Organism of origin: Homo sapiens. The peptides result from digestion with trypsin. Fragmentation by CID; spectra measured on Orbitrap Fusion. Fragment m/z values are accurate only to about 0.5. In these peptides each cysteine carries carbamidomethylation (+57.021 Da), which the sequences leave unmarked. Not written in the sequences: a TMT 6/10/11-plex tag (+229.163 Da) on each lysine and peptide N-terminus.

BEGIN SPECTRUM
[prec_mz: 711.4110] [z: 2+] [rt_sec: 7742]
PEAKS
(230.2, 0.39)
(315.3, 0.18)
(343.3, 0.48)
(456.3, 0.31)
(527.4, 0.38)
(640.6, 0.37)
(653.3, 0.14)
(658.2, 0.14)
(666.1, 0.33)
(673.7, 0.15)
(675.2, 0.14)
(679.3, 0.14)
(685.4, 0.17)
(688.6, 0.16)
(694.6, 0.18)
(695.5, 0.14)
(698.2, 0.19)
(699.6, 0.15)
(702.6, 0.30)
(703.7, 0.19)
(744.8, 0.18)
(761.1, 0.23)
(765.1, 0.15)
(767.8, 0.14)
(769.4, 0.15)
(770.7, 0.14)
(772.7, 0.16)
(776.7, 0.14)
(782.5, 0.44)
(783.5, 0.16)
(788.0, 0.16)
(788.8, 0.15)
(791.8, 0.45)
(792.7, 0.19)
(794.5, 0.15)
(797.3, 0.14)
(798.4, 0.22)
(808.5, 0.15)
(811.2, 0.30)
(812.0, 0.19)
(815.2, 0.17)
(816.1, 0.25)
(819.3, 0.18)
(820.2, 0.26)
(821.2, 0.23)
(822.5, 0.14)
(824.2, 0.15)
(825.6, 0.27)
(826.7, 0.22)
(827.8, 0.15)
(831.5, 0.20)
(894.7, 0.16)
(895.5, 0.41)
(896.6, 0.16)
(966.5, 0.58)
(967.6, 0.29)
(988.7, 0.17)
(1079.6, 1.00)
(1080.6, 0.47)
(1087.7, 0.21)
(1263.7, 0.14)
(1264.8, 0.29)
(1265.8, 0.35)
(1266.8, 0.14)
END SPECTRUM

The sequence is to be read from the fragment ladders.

Taking the precursor at m/z 711.4110 with its charge of 2+, we get a neutral mass of 1420.807 Da.

Start at 19.018 (water plus a proton) and follow the y series from the C-terminus:
y ion 782.5: +763.5 = residues not identified by this step
y ion 895.5: +113.0 = L/I
y ion 966.5: +71.0 = A
y ion 1079.6: +113.1 = L/I
Remaining mass between the last y ion and MH+: 342.2 = L/I with the terminal +229.16

Starting from a proton (1.007), the b series reads from the N-terminus:
b1 343.3: +342.3 = L/I with the terminal +229.16
b2 456.3: +113.0 = L/I
b3 527.4: +71.1 = A
b4 640.6: +113.2 = L/I
b6 825.6: +185.0 = a mass that would fit A + N, or G + Q
b7 988.7: +163.1 = Y
b8 1087.7: +99.0 = V
Gap between the last b ion and the whole peptide (MH+, less water): 316.1 = a mass that would fit C(+57.02) + R

Result: LLAL(185.0 Da)YV(316.1 Da), incomplete where a mass is shown. Leu and Ile weigh the same, so both are written L.

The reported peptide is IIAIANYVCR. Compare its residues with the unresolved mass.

- AN: calculated 185.080, observed 185.0
- C[Carbamidomethyl]R: calculated 316.132, observed 316.1
The peptide's calculated mass is 1420.806 Da.

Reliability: 99%
Matched peaks: a1 = 315.3, b1 = 343.3, b2 = 456.3, b3 = 527.4, b4 = 640.6, parent-H2O++ = 702.6, y6 = 782.5, y6 M+1 = 783.5, b6-NH3 = 808.5, b6 = 825.6, y7 = 895.5, y7 M+1 = 896.6, y8 = 966.5, y8 M+1 = 967.6, b7 = 988.7, y9 = 1079.6, y9 M+1 = 1080.6, b8 = 1087.7